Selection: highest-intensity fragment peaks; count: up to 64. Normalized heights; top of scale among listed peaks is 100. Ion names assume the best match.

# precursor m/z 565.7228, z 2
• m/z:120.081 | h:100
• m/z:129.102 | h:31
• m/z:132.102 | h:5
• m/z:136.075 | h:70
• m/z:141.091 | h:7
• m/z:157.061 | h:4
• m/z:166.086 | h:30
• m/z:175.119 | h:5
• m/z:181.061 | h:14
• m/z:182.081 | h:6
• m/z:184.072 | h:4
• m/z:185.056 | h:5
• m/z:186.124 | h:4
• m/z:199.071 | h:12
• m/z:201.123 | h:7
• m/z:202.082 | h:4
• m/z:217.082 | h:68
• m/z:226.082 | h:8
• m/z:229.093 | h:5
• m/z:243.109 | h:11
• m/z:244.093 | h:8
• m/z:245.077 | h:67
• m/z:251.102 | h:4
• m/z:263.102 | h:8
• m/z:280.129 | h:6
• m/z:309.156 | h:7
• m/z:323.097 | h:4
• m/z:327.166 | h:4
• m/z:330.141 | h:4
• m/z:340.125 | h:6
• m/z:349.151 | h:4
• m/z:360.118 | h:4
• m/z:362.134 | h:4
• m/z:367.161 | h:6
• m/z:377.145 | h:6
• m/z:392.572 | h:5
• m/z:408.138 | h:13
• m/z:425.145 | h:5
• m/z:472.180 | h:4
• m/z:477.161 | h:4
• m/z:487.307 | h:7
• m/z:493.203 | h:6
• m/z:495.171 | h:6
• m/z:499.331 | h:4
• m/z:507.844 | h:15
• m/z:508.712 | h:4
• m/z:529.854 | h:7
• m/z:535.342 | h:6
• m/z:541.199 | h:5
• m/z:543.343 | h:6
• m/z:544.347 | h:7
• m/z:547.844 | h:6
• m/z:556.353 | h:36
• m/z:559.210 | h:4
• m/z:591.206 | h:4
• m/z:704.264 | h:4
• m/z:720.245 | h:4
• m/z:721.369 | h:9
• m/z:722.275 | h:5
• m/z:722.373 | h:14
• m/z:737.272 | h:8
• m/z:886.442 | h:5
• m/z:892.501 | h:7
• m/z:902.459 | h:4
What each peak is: {"166.09": "y_1 +F", "280.13": "y_2 +N", "245.08": "b_2 +DE", "408.14": "b_3 +Y", "495.17": "b_4 +S", "737.27": "b_6 +NQ", "263.10": "y_2-NH3", "377.15": "y_3-NH3", "477.16": "b_4-H2O", "591.21": "b_5-H2O", "720.25": "b_6-NH3", "217.08": "a_2", "184.07": "internal SN-H2O", "202.08": "internal SN", "229.09": "internal NN", "243.11": "internal NQ", "251.10": "internal YS", "330.14": "internal SNQ", "493.20": "internal YSNQ", "120.08": "imm F", "136.08": "imm Y"}
First choice: DEYSNQNNF (confident)
Molecular formula: C47H63N13O20
Intensity explained: 57%
From protein: Major prion protein (PRNP, P04156)
Residues: 167-175
Observed mass: 1129.431 Da

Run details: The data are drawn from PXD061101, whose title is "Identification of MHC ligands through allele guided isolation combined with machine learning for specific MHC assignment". The specimen is from Homo sapiens. The sample: strain: LP-1; material: cell line MHC class I immunopeptides; extract: 50% acetonitrile C18 elution. Undigested sample; no protease applied. Fragmentation: HCD; instrument: Q Exactive.